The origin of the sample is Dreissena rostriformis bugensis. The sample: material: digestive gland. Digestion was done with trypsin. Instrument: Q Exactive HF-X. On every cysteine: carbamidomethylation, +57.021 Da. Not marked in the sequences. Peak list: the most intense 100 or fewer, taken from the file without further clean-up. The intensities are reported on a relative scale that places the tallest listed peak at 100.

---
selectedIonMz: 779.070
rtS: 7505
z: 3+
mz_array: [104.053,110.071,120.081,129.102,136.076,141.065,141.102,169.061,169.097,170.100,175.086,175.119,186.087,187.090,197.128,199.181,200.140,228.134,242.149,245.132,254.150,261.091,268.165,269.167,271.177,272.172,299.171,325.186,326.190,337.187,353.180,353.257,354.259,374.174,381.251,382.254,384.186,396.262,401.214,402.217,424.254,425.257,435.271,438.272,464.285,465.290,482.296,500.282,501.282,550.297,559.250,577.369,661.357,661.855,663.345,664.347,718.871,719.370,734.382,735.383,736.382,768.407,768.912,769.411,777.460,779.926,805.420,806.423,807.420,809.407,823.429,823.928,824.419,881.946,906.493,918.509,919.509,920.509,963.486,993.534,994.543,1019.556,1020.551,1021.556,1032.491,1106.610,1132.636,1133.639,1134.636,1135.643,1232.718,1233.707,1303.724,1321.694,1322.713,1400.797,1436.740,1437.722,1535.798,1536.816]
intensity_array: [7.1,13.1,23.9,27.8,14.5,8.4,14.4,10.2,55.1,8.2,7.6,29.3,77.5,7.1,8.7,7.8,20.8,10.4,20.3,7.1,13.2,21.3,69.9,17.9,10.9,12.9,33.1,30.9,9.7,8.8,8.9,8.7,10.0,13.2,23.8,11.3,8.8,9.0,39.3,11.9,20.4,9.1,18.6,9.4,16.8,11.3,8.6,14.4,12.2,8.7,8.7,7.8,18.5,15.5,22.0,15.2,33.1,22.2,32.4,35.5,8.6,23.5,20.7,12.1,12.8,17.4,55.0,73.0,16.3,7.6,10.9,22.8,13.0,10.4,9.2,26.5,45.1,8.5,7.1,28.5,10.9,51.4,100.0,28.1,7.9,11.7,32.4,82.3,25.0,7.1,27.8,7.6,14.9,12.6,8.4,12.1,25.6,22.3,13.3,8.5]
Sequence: ANIMEIQVN[Deamidated]GGTISEKVDFIR
Confidence: 0.99
Elemental formula: C101H167N27O34S; Share of listed intensity explained: 29%; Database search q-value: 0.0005; From protein: Ribosomal protein L3 (DPMN_024036, A0A9D4LP06); Protein positions: 178-198; Observed mass: 2334.188 Da
Annotated peaks: b2+ 186.087; b3+ 299.171; y13++ 718.871; y5++ 325.186; y1+ 175.119; y8+ 993.534; y13+ 1436.740; immonium F 120.081; y14++ 768.407; y15-NH3++ 823.928; y13++ iso1 719.370; y14++ iso1 768.912; y3+ 435.271; y12++ 661.357; y12++ iso1 661.855; y14+ 1535.798; internal IME 374.174; y6+ 777.460; y12+ 1321.694; y14++ iso2 769.411; y9+ 1106.610; y8+ iso1 994.543; a3+ 271.177; y15-H2O++ 823.429; b2-NH3+ 169.061; y7+ 906.493; y4+ 550.297; b5+ 559.250; b2+ iso1 187.090; immonium M 104.053